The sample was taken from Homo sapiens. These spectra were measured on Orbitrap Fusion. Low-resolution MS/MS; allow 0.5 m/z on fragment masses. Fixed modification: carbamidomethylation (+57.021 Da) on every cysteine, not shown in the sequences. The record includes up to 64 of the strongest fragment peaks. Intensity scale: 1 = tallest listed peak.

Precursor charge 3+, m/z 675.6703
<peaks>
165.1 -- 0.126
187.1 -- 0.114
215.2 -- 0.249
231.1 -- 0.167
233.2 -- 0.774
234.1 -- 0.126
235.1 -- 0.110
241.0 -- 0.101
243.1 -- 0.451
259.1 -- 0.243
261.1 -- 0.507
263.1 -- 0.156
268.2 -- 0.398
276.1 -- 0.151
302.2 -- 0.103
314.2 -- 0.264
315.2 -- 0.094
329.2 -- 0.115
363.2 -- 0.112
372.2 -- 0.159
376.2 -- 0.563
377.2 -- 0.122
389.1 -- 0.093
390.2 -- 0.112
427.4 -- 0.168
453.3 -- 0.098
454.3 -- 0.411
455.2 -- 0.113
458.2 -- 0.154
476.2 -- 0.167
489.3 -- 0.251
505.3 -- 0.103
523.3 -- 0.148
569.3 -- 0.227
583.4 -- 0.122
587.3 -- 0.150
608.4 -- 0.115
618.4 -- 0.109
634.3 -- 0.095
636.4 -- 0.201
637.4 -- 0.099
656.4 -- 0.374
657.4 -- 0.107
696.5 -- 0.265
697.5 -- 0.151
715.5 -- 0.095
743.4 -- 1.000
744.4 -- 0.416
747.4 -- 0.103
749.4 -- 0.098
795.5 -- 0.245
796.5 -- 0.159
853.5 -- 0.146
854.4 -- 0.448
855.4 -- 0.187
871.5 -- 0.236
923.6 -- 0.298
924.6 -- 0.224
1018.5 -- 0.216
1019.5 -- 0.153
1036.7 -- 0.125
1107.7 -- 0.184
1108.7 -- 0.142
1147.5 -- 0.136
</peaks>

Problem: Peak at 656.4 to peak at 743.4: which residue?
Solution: Peak-to-peak difference 87.0; matches serine (S), residue mass 87.0.

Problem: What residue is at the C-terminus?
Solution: Lysine, i.e. K.

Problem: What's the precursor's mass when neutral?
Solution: 2023.989 Da. Working: subtract the proton mass 1.00728 from the m/z, then multiply by 3.

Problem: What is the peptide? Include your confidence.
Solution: LFLDFLEEFQSSDGEIK[Label:13C(6)15N(2)] - 0.99

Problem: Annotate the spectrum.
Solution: 233.2 -> a2, 261.1 -> b2, 268.2 -> y2, 372.2 -> y7^2+, 454.3 -> y4, 455.2 -> y4 M+1, 489.3 -> b4, 569.3 -> y5, 608.4 -> a5, 618.4 -> b5-H2O, 636.4 -> b5, 637.4 -> b5 M+1, 656.4 -> y6, 657.4 -> y6 M+1, 743.4 -> y7, 744.4 -> y7 M+1, 749.4 -> b6, 853.5 -> y8-H2O, 854.4 -> y8-NH3, 855.4 -> y8-NH3 M+1, 871.5 -> y8, 1018.5 -> y9, 1019.5 -> y9 M+1, 1147.5 -> y10

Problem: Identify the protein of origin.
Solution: DNA replication licensing factor MCM6 (MCM6, Q14566), residues 29 to 45.

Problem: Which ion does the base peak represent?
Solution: mz=743.4; ion=y7; description=the last 7 residues (SSDGEIK), charge 1+

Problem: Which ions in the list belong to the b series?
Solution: b2, b4, b5 and b6.